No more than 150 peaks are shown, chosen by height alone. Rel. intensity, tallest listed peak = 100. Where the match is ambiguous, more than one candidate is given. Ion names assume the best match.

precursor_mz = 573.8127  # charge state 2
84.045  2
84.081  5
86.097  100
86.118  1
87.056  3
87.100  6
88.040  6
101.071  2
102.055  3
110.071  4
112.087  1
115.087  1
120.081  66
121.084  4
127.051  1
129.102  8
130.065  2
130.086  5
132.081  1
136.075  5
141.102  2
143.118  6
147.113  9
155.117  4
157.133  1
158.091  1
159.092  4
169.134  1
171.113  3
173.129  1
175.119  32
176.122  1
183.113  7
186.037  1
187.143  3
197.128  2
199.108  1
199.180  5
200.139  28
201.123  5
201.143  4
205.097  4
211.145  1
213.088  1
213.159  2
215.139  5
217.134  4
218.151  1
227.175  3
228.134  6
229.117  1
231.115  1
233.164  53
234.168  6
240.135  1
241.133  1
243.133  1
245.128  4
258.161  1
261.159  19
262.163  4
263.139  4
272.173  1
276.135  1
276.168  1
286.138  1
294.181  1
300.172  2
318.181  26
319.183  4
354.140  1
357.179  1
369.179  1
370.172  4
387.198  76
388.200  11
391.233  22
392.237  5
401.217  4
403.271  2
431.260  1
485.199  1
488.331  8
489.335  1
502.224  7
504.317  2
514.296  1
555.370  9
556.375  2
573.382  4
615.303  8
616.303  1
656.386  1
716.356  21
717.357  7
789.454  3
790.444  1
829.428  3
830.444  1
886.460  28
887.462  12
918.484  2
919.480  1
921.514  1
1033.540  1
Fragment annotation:
175.119,y1 +R
387.198,y3 +PD
502.224,y4 +D
615.303,y5 +I
716.356,y6 +T
886.460,y8 +GL
261.159,b2 +LF
318.181,b3 +G
431.260,b4 +L
158.091,y1-NH3
370.172,y3-NH3
485.199,y4-NH3
300.172,b3-H2O
514.296,b5-H2O
233.164,a2
403.271,a4
143.118,internal GL-CO
171.113,internal GL
187.143,internal LT-CO
197.128,internal LT-H2O
201.123,internal ID-CO
205.097,internal FG
213.088,internal DP
215.139,internal LT
229.117,internal ID
86.097,Imm-L/I
88.040,Imm-D
112.087,Imm-R-NH3
120.081,Imm-F
87.100,Imm-L/I isotope
121.084,Imm-F isotope
176.122,y1 isotope
234.168,a2 isotope
262.163,b2 isotope
319.183,b3 isotope
388.200,y3 isotope
616.303,y5 isotope
717.357,y6 isotope
887.462,y8 isotope
Likeliest peptide: LFGLTIDPDR
Match probability: 99%
Could also be: none
Calculated mass: 1145.6081 Da; Precursor mass error: +2.4 ppm; Cleavages seen: 7 of 9

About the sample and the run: Proteins were subjected to digestion with trypsin. The instrument in this experiment was Q Exactive.